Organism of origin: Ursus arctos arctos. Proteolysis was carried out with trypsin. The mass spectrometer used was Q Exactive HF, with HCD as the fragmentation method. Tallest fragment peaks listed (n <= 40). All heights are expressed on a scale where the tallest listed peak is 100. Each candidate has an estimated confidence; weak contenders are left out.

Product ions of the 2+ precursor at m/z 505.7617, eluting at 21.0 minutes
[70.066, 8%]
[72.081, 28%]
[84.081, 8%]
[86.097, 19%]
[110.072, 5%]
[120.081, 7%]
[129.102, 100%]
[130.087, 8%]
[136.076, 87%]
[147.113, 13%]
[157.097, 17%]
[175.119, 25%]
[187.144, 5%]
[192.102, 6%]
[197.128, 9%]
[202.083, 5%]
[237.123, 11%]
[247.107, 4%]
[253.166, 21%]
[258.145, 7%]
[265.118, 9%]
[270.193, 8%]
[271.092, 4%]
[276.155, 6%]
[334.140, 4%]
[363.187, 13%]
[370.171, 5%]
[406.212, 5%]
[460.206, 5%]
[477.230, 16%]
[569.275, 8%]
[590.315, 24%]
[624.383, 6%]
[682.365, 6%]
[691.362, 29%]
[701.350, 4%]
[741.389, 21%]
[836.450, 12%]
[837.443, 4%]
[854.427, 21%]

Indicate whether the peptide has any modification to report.
No modification to report.

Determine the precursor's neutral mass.
From (m/z − 1.00728) × 2 we get 1009.509 Da.

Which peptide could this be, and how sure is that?
GVYTLNSEK
P(correct): 0.99

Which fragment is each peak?
129.102 → a2
136.076 → immonium Y
691.362 → y6
72.081 → immonium V
590.315 → y5
854.427 → y7
86.097 → immonium L/I
157.097 → b2
477.230 → y4
363.187 → y3
147.113 → y1
237.123 → int(YT-CO)
265.118 → int(YT)
84.081 → immonium K-NH3
130.087 → y1-NH3
258.145 → y2-H2O
276.155 → y2
460.206 → y4-NH3
202.083 → int(NS)
247.107 → int(YT-H2O)

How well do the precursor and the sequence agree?
The computed m/z is 505.7613; the error is therefore +0.8 ppm.

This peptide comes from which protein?
Haptoglobin (A0A452S2W8, Ursus americanus), residues 63 to 71; number of other genes with the same peptide: 1.

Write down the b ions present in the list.
b2.

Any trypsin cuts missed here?
Count: 0.